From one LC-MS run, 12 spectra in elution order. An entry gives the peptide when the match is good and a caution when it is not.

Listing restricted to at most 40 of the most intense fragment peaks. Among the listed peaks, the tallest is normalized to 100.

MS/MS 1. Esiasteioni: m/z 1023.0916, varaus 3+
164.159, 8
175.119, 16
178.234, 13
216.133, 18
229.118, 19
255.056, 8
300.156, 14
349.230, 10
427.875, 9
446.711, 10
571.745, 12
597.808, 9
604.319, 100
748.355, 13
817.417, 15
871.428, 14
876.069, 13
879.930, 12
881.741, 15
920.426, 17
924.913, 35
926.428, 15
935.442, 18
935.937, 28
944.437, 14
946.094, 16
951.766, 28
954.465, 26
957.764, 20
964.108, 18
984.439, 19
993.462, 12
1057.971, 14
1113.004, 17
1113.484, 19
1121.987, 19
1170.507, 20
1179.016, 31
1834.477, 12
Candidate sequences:
#1 IDAS[+79.9663]KNEEDEGHSNSS[+79.9663]PRHTEAAAAQR - 75%
#2 IDAS[+79.9663]KNEEDEGHS[+79.9663]NSSPRHTEAAAAQR - 5%
The peaks do not settle the modification site.
Precursor neutral mass: 3066.253 Da
Explained peaks (first sequence):
164.159, 8 "none"
175.119, 16 "y1"
178.234, 13 "none"
216.133, 18 "none"
229.118, 19 "b2"
255.056, 8 "none"
300.156, 14 "b3"
349.230, 10 "none"
427.875, 9 "none"
446.711, 10 "none"
571.745, 12 "none"
597.808, 9 "none"
604.319, 100 "y11++"
748.355, 13 "none"
817.417, 15 "y8"
871.428, 14 "none"
876.069, 13 "none"
879.930, 12 "y17-H3PO4++"
881.741, 15 "none"
920.426, 17 "none"
924.913, 35 "none"
926.428, 15 "none"
935.442, 18 "none"
935.937, 28 "none"
944.437, 14 "y18-H3PO4++"
946.094, 16 "none"
951.766, 28 "none"
954.465, 26 "none"
957.764, 20 "none"
964.108, 18 "none"
984.439, 19 "none"
993.462, 12 "none"
1057.971, 14 "none"
1113.004, 17 "none"
1113.484, 19 "none"
1121.987, 19 "none"
1170.507, 20 "none"
1179.016, 31 "none"
1834.477, 12 "none"

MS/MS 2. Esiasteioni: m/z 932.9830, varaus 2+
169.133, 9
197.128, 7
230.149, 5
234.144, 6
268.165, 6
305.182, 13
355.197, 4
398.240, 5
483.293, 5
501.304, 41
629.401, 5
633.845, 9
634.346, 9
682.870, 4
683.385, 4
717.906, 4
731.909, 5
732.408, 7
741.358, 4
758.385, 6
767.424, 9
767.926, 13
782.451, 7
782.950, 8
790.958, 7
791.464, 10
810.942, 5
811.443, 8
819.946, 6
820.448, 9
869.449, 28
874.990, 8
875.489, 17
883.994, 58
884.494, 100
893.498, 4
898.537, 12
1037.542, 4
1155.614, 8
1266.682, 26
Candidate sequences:
#1 ADS[+79.9663]RESLKPATKPVASK - 65%
#2 ADSRES[+79.9663]LKPATKPVASK - 30%
The peaks do not settle the modification site.
Precursor neutral mass: 1863.951 Da
Explained peaks (first sequence):
169.133, 9 "internal PV-CO"
197.128, 7 "internal PV"
230.149, 5 "internal TK"
234.144, 6 "y2"
268.165, 6 "internal PVA"
305.182, 13 "y3"
355.197, 4 "internal PVAS"
398.240, 5 "internal KPAT"
483.293, 5 "y5-H2O"
501.304, 41 "y5"
629.401, 5 "y6"
633.845, 9 "b12-H3PO4++"
634.346, 9 "b12-H3PO4++ 13C"
682.870, 4 "none"
683.385, 4 "none"
717.906, 4 "none"
731.909, 5 "b14-H3PO4++"
732.408, 7 "b14-H3PO4++ 13C"
741.358, 4 "b7-H3PO4"
758.385, 6 "none"
767.424, 9 "b15-H3PO4++"
767.926, 13 "b15-H3PO4++ 13C"
782.451, 7 "none"
782.950, 8 "none"
790.958, 7 "y15-H3PO4++"
791.464, 10 "y15-H3PO4++ 13C"
810.942, 5 "b16-H3PO4++"
811.443, 8 "b16-H3PO4++ 13C"
819.946, 6 "none"
820.448, 9 "none"
869.449, 28 "b8-H3PO4"
874.990, 8 "none"
875.489, 17 "none"
883.994, 58 "p-H3PO4++"
884.494, 100 "p-H3PO4++ 13C"
893.498, 4 "none"
898.537, 12 "y9"
1037.542, 4 "b10-H3PO4"
1155.614, 8 "none"
1266.682, 26 "b12-H3PO4"

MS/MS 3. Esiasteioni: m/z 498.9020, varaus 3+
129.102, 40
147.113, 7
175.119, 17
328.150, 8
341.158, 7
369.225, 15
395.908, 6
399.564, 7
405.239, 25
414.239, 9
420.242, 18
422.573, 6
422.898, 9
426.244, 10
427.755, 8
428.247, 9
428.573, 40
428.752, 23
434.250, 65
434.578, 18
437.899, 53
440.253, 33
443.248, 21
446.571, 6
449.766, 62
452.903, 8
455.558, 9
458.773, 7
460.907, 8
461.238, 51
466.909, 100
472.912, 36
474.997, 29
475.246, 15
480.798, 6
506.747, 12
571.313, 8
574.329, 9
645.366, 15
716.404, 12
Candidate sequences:
#1 KS[+79.9663]MSHQAAIASQR - 45%
#2 KSMS[+79.9663]HQAAIASQR - 40%
The peaks do not settle the modification site.
Precursor neutral mass: 1493.684 Da
Explained peaks (first sequence):
129.102, 40 "none"
147.113, 7 "none"
175.119, 17 "y1"
328.150, 8 "none"
341.158, 7 "b6-H3PO4++"
369.225, 15 "none"
395.908, 6 "none"
399.564, 7 "none"
405.239, 25 "none"
414.239, 9 "none"
420.242, 18 "none"
422.573, 6 "none"
422.898, 9 "none"
426.244, 10 "none"
427.755, 8 "none"
428.247, 9 "none"
428.573, 40 "none"
428.752, 23 "none"
434.250, 65 "none"
434.578, 18 "none"
437.899, 53 "none"
440.253, 33 "none"
443.248, 21 "none"
446.571, 6 "none"
449.766, 62 "none"
452.903, 8 "none"
455.558, 9 "none"
458.773, 7 "none"
460.907, 8 "none"
461.238, 51 "none"
466.909, 100 "none"
472.912, 36 "none"
474.997, 29 "none"
475.246, 15 "none"
480.798, 6 "none"
506.747, 12 "none"
571.313, 8 "none"
574.329, 9 "y5"
645.366, 15 "y6"
716.404, 12 "y7"

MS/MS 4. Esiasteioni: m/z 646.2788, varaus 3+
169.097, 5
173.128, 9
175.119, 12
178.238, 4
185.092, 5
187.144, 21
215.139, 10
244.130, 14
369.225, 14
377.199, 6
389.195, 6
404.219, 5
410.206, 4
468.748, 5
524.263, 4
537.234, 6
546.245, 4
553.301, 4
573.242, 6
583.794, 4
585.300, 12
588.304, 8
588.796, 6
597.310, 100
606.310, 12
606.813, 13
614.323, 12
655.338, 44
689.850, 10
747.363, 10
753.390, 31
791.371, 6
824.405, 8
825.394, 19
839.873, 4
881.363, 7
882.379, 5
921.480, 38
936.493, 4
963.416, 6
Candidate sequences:
#1 GSNSDS[+79.9663]PPGHPAPAPSPER - 98%
Mods: phosphorylation on S6 | Molecular formula: C77H118N25O32P | Monoisotopic mass: 1935.8112 Da | Matched intensity: 37% | Precursor neutral mass: 1935.815 Da | Order not fixed by the main ion series: G1-N3, S4-S6, P8-H10, P11-A12, P13-A14, P15-E18
Explained peaks:
169.097, 5 "none"
173.128, 9 "none"
175.119, 12 "y1"
178.238, 4 "none"
185.092, 5 "none"
187.144, 21 "none"
215.139, 10 "none"
244.130, 14 "none"
369.225, 14 "none"
377.199, 6 "y7++"
389.195, 6 "internal PPGH"
404.219, 5 "none"
410.206, 4 "none"
468.748, 5 "none"
524.263, 4 "none"
537.234, 6 "none"
546.245, 4 "none"
553.301, 4 "none"
573.242, 6 "none"
583.794, 4 "none"
585.300, 12 "y5"
588.304, 8 "none"
588.796, 6 "none"
597.310, 100 "none"
606.310, 12 "none"
606.813, 13 "y12++"
614.323, 12 "none"
655.338, 44 "y13++"
689.850, 10 "y14-H3PO4++"
747.363, 10 "y15-H3PO4++"
753.390, 31 "y7"
791.371, 6 "none"
824.405, 8 "none"
825.394, 19 "none"
839.873, 4 "y16++"
881.363, 7 "none"
882.379, 5 "none"
921.480, 38 "y9"
936.493, 4 "none"
963.416, 6 "none"

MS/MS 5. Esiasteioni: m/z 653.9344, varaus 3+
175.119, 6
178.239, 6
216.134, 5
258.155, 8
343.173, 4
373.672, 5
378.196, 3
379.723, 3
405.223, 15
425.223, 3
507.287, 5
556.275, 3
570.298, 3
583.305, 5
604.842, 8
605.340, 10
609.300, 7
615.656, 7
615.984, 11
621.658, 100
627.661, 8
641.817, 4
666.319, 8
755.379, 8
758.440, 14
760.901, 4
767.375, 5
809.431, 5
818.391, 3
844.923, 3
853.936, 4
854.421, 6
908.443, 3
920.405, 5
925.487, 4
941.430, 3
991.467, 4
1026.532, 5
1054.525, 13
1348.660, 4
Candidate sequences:
#1 RAS[+79.9663]QSS[+79.9663]LESSTGPSYSR - 30%
#2 RAS[+79.9663]QS[+79.9663]SLESSTGPSYSR - 25%
#3 RASQS[+79.9663]S[+79.9663]LESSTGPSYSR - 15%
#4 RAS[+79.9663]QSSLES[+79.9663]STGPSYSR - 5%
The peaks do not settle the modification site.
Precursor neutral mass: 1958.781 Da
Explained peaks (first sequence):
175.119, 6 "y1"
178.239, 6 "none"
216.134, 5 "none"
258.155, 8 "none"
343.173, 4 "none"
373.672, 5 "none"
378.196, 3 "none"
379.723, 3 "none"
405.223, 15 "none"
425.223, 3 "b4-H3PO4"
507.287, 5 "none"
556.275, 3 "none"
570.298, 3 "none"
583.305, 5 "none"
604.842, 8 "none"
605.340, 10 "none"
609.300, 7 "y5"
615.656, 7 "none"
615.984, 11 "none"
621.658, 100 "none"
627.661, 8 "none"
641.817, 4 "none"
666.319, 8 "y6"
755.379, 8 "none"
758.440, 14 "none"
760.901, 4 "none"
767.375, 5 "y7"
809.431, 5 "none"
818.391, 3 "none"
844.923, 3 "none"
853.936, 4 "none"
854.421, 6 "none"
908.443, 3 "none"
920.405, 5 "none"
925.487, 4 "none"
941.430, 3 "y9"
991.467, 4 "none"
1026.532, 5 "none"
1054.525, 13 "none"
1348.660, 4 "none"

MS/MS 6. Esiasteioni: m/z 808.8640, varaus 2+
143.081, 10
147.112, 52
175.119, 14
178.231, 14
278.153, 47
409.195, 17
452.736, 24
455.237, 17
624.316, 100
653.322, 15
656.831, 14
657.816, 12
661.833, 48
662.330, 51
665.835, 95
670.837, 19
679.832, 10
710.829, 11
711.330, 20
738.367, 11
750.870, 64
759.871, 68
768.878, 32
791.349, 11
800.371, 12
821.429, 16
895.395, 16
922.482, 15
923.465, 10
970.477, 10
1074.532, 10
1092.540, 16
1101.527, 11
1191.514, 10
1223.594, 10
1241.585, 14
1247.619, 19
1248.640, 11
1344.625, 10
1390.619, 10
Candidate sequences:
#1 TST[+79.9663]PVRSPGGSTMMK - 90%
Mods: phosphorylation on T3 | Molecular formula: C62H110N19O25PS2 | Monoisotopic mass: 1615.7099 Da | Matched intensity: 49% | Precursor neutral mass: 1615.713 Da | Order not fixed by the main ion series: T1-T3, P4-R6, S7-P8, G9-T12
Explained peaks:
143.081, 10 "none"
147.112, 52 "y1"
175.119, 14 "none"
178.231, 14 "none"
278.153, 47 "y2"
409.195, 17 "y3"
452.736, 24 "none"
455.237, 17 "none"
624.316, 100 "y12++"
653.322, 15 "none"
656.831, 14 "none"
657.816, 12 "none"
661.833, 48 "none"
662.330, 51 "none"
665.835, 95 "y13-H3PO4++"
670.837, 19 "none"
679.832, 10 "none"
710.829, 11 "none"
711.330, 20 "y7"
738.367, 11 "none"
750.870, 64 "none"
759.871, 68 "p-H3PO4++"
768.878, 32 "none"
791.349, 11 "b7-H2O"
800.371, 12 "none"
821.429, 16 "none"
895.395, 16 "y9"
922.482, 15 "b10-H3PO4"
923.465, 10 "none"
970.477, 10 "none"
1074.532, 10 "none"
1092.540, 16 "none"
1101.527, 11 "none"
1191.514, 10 "b12-NH3"
1223.594, 10 "none"
1241.585, 14 "b13-H3PO4"
1247.619, 19 "y12"
1248.640, 11 "none"
1344.625, 10 "none"
1390.619, 10 "none"

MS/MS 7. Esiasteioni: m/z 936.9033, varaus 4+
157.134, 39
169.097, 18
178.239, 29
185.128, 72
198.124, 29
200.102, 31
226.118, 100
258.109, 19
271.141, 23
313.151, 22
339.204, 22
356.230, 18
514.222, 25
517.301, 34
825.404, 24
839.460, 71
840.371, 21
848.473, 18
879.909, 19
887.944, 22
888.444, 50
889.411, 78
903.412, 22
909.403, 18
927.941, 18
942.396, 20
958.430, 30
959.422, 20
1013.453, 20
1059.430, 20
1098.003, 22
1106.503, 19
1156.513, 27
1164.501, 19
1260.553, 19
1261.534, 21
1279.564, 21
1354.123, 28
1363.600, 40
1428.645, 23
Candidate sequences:
#1 LAAGAESPQPASGNS[+79.9663]PSEDDRSKSAPTS[+79.9663]PC[+57.0215]DQELK - 25%
#2 LAAGAES[+79.9663]PQPASGNSPSEDDRSKSAPTS[+79.9663]PC[+57.0215]DQELK - 10%
#3 LAAGAESPQPASGNSPSEDDRSKS[+79.9663]APTS[+79.9663]PC[+57.0215]DQELK - 5%
#4 LAAGAESPQPASGNSPS[+79.9663]EDDRSKSAPTS[+79.9663]PC[+57.0215]DQELK - 5%
The peaks do not settle the modification site.
Precursor neutral mass: 3743.584 Da
Explained peaks (first sequence):
157.134, 39 "a2"
169.097, 18 "none"
178.239, 29 "none"
185.128, 72 "b2"
198.124, 29 "none"
200.102, 31 "internal AAG"
226.118, 100 "none"
258.109, 19 "internal GAE"
271.141, 23 "internal AAGA"
313.151, 22 "internal SPQ"
339.204, 22 "none"
356.230, 18 "none"
514.222, 25 "y13+++"
517.301, 34 "y4"
825.404, 24 "b9"
839.460, 71 "none"
840.371, 21 "none"
848.473, 18 "none"
879.909, 19 "none"
887.944, 22 "none"
888.444, 50 "none"
889.411, 78 "y7"
903.412, 22 "none"
909.403, 18 "none"
927.941, 18 "none"
942.396, 20 "none"
958.430, 30 "y8-H3PO4"
959.422, 20 "none"
1013.453, 20 "none"
1059.430, 20 "b21++"
1098.003, 22 "none"
1106.503, 19 "none"
1156.513, 27 "y10-H3PO4"
1164.501, 19 "none"
1260.553, 19 "none"
1261.534, 21 "none"
1279.564, 21 "none"
1354.123, 28 "none"
1363.600, 40 "none"
1428.645, 23 "none"

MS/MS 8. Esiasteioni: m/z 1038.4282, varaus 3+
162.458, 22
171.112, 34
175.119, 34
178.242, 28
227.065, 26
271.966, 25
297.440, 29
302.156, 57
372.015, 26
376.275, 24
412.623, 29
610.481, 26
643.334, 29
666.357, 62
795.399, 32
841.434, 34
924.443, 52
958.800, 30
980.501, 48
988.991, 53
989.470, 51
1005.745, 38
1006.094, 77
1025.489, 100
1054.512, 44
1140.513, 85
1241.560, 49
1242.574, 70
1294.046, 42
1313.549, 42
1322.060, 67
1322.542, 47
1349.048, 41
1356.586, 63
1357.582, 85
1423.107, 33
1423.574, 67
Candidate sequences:
#1 GLMAGGRPEGQYS[+79.9663]EDEDTDTEEYREAK - 90%
Mods: phosphorylation on S13 | Molecular formula: C124H190N35O55PS | Monoisotopic mass: 3112.2605 Da | Matched intensity: 51% | Precursor neutral mass: 3112.263 Da | Order not fixed by the main ion series: G1-L2, A4-R7, P8-Q11, Y12-E16, Y23-K27
Explained peaks:
162.458, 22 "none"
171.112, 34 "b2"
175.119, 34 "none"
178.242, 28 "none"
227.065, 26 "none"
271.966, 25 "none"
297.440, 29 "none"
302.156, 57 "b3"
372.015, 26 "none"
376.275, 24 "none"
412.623, 29 "none"
610.481, 26 "none"
643.334, 29 "b7"
666.357, 62 "y5"
795.399, 32 "y6"
841.434, 34 "none"
924.443, 52 "y7"
958.800, 30 "none"
980.501, 48 "none"
988.991, 53 "none"
989.470, 51 "none"
1005.745, 38 "none"
1006.094, 77 "none"
1025.489, 100 "y8"
1054.512, 44 "b11"
1140.513, 85 "y9"
1241.560, 49 "y10"
1242.574, 70 "y10 13C"
1294.046, 42 "none"
1313.549, 42 "none"
1322.060, 67 "y23-H3PO4++"
1322.542, 47 "none"
1349.048, 41 "none"
1356.586, 63 "y11"
1357.582, 85 "y24-H3PO4++"
1423.107, 33 "y25-H3PO4++"
1423.574, 67 "none"

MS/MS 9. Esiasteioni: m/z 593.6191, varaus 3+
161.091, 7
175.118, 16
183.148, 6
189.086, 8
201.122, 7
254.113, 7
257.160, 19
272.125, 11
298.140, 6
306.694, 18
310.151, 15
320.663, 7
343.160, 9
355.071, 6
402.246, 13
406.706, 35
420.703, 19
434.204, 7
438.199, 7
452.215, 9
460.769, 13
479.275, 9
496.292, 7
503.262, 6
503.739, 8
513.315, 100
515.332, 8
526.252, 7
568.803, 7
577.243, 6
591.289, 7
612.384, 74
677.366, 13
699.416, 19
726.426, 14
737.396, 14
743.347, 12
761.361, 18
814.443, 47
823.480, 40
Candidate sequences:
#1 TSTAPSS[+79.9663]PGVDSVPLQR - 80%
Precursor neutral mass: 1777.835 Da
Explained peaks:
161.091, 7 "a2"
175.118, 16 "y1"
183.148, 6 "none"
189.086, 8 "b2"
201.122, 7 "none"
254.113, 7 "none"
257.160, 19 "y4++"
272.125, 11 "b3-H2O"
298.140, 6 "none"
306.694, 18 "y5++"
310.151, 15 "none"
320.663, 7 "none"
343.160, 9 "b4-H2O"
355.071, 6 "none"
402.246, 13 "none"
406.706, 35 "none"
420.703, 19 "none"
434.204, 7 "none"
438.199, 7 "none"
452.215, 9 "none"
460.769, 13 "none"
479.275, 9 "none"
496.292, 7 "y4-NH3"
503.262, 6 "none"
503.739, 8 "none"
513.315, 100 "y4"
515.332, 8 "none"
526.252, 7 "none"
568.803, 7 "y11-H3PO4++"
577.243, 6 "none"
591.289, 7 "none"
612.384, 74 "y5"
677.366, 13 "none"
699.416, 19 "y6"
726.426, 14 "none"
737.396, 14 "none"
743.347, 12 "none"
761.361, 18 "none"
814.443, 47 "y7"
823.480, 40 "none"

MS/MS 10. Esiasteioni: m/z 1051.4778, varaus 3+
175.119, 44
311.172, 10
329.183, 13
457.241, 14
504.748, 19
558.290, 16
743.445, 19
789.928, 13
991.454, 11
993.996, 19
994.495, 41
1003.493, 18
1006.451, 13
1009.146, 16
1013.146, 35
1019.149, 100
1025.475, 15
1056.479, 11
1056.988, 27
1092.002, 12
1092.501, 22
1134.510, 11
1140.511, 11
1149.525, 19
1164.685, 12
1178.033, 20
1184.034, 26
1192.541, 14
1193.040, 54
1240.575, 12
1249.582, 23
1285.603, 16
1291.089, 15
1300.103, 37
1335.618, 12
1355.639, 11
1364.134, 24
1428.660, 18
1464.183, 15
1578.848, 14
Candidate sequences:
#1 KAEGATLSNATGAVESTSQAGDRGSVS[+79.9663]SYDR - 35%
#2 KAEGATLSNATGAVESTSQAGDRGSVSS[+79.9663]YDR - 30%
#3 KAEGATLSNATGAVESTSQAGDRGS[+79.9663]VSSYDR - 20%
The peaks do not settle the modification site.
Precursor neutral mass: 3151.412 Da
Explained peaks (first sequence):
175.119, 44 "y1"
311.172, 10 "b3-H2O"
329.183, 13 "b3"
457.241, 14 "b5"
504.748, 19 "y9-H3PO4++"
558.290, 16 "b6"
743.445, 19 "none"
789.928, 13 "none"
991.454, 11 "none"
993.996, 19 "none"
994.495, 41 "none"
1003.493, 18 "none"
1006.451, 13 "none"
1009.146, 16 "none"
1013.146, 35 "none"
1019.149, 100 "none"
1025.475, 15 "none"
1056.479, 11 "y21-H3PO4++"
1056.988, 27 "y21-H3PO4++ 13C"
1092.002, 12 "y22-H3PO4++"
1092.501, 22 "y22-H3PO4++ 13C"
1134.510, 11 "none"
1140.511, 11 "none"
1149.525, 19 "none"
1164.685, 12 "none"
1178.033, 20 "none"
1184.034, 26 "none"
1192.541, 14 "y24-H3PO4++"
1193.040, 54 "none"
1240.575, 12 "none"
1249.582, 23 "none"
1285.603, 16 "none"
1291.089, 15 "none"
1300.103, 37 "none"
1335.618, 12 "none"
1355.639, 11 "none"
1364.134, 24 "none"
1428.660, 18 "none"
1464.183, 15 "none"
1578.848, 14 "none"

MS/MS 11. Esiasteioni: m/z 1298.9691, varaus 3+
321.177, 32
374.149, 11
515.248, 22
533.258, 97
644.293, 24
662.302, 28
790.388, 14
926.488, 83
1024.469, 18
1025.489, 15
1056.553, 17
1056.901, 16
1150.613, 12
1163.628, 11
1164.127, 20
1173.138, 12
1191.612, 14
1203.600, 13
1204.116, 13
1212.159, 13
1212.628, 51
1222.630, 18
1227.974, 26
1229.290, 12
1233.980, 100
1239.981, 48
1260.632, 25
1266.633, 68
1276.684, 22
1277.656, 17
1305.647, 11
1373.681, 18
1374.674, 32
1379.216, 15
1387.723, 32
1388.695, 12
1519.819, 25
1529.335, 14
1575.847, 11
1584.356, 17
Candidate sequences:
#1 MNQLLSRT[+79.9663]PALS[+79.9663]PQRPLTTQQPQSGTLKEPDSSK - 40%
#2 MNQLLS[+79.9663]RTPALS[+79.9663]PQRPLTTQQPQSGTLKEPDSSK - 30%
The peaks do not settle the modification site.
Precursor neutral mass: 3893.885 Da
Explained peaks (first sequence):
321.177, 32 "y3"
374.149, 11 "b3"
515.248, 22 "y5-H2O"
533.258, 97 "y5"
644.293, 24 "y6-H2O"
662.302, 28 "y6"
790.388, 14 "y7"
926.488, 83 "b8-H3PO4"
1024.469, 18 "b8"
1025.489, 15 "none"
1056.553, 17 "none"
1056.901, 16 "none"
1150.613, 12 "none"
1163.628, 11 "none"
1164.127, 20 "none"
1173.138, 12 "none"
1191.612, 14 "none"
1203.600, 13 "y22-NH3++"
1204.116, 13 "none"
1212.159, 13 "none"
1212.628, 51 "b21-H3PO4++"
1222.630, 18 "none"
1227.974, 26 "none"
1229.290, 12 "none"
1233.980, 100 "none"
1239.981, 48 "none"
1260.632, 25 "none"
1266.633, 68 "none"
1276.684, 22 "none"
1277.656, 17 "none"
1305.647, 11 "b11"
1373.681, 18 "y13"
1374.674, 32 "b12-H3PO4"
1379.216, 15 "none"
1387.723, 32 "none"
1388.695, 12 "none"
1519.819, 25 "none"
1529.335, 14 "none"
1575.847, 11 "none"
1584.356, 17 "none"

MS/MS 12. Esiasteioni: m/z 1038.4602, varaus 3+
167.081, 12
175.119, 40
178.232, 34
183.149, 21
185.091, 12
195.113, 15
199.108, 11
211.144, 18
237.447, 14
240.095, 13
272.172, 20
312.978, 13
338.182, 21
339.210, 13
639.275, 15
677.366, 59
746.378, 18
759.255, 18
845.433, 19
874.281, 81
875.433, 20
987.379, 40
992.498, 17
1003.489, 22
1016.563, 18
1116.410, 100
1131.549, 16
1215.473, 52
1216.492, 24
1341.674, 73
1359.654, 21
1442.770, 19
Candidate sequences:
#1 HQMSC[+57.0215]DDIEVLSTGTPLQQES[+79.9663]PELYR - 99%
Mods: carbamidomethylation on C5 and phosphorylation on S21 | Molecular formula: C127H202N35O50PS2 | Monoisotopic mass: 3112.3519 Da | Matched intensity: 64% | Precursor neutral mass: 3112.359 Da | Order not fixed by the main ion series: H1-D6, I8-E9, L11-S21, P22-L24
Explained peaks:
167.081, 12 "none"
175.119, 40 "y1"
178.232, 34 "none"
183.149, 21 "internal PL-CO"
185.091, 12 "none"
195.113, 15 "none"
199.108, 11 "internal TP"
211.144, 18 "internal PL"
237.447, 14 "none"
240.095, 13 "none"
272.172, 20 "none"
312.978, 13 "none"
338.182, 21 "y2"
339.210, 13 "none"
639.275, 15 "none"
677.366, 59 "y5"
746.378, 18 "y6-H3PO4"
759.255, 18 "b6"
845.433, 19 "none"
874.281, 81 "b7"
875.433, 20 "y7-H3PO4"
987.379, 40 "none"
992.498, 17 "none"
1003.489, 22 "y8-H3PO4"
1016.563, 18 "none"
1116.410, 100 "b9"
1131.549, 16 "y9-H3PO4"
1215.473, 52 "b10"
1216.492, 24 "none"
1341.674, 73 "y11-H3PO4"
1359.654, 21 "none"
1442.770, 19 "none"

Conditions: The sample derives from Mus musculus. enzyme=trypsin. Recorded with HCD fragmentation (instrument: Orbitrap Fusion Lumos).